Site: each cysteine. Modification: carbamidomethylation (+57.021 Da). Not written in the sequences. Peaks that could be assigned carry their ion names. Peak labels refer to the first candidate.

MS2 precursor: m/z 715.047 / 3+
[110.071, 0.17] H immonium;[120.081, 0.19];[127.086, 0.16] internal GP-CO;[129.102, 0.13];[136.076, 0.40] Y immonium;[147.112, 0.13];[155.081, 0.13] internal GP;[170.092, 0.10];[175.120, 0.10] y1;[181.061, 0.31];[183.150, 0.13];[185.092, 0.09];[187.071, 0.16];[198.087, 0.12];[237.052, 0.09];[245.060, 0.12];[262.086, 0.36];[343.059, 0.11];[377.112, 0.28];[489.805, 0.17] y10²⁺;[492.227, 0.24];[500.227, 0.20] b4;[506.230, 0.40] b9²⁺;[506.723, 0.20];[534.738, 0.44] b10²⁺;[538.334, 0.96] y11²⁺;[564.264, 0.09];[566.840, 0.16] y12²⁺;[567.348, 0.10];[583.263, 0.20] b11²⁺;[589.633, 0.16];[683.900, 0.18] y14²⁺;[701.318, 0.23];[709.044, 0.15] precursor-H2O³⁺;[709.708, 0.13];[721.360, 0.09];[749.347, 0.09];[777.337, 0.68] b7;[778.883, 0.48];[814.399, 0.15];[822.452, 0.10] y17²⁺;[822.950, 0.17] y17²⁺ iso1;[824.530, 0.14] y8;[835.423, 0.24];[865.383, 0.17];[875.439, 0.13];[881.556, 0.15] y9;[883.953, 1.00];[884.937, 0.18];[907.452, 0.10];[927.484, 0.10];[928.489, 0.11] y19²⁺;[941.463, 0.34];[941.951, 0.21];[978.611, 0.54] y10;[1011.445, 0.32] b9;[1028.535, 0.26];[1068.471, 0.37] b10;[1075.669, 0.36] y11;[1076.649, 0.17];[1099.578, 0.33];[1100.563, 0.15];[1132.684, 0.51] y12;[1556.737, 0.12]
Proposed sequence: RMPDGGYPHGPPGPLGLLGVR, probability 90%
Modified residues: none
Molecular formula: C96H151N29O25S
Calculated monoisotopic mass: 2142.1157 Da
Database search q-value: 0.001
Taxon: Mus musculus

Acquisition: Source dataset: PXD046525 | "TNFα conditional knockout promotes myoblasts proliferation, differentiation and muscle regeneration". The sample material stems from Mus musculus. The sample: material: primary myoblasts; genotype: floxed control (Tnf flox); time: 2 days differentiation; extract: nuclear protein fraction. Proteins were subjected to digestion with trypsin. The peptide ions were fragmented by HCD; the mass spectrometer was Orbitrap Exploris 480.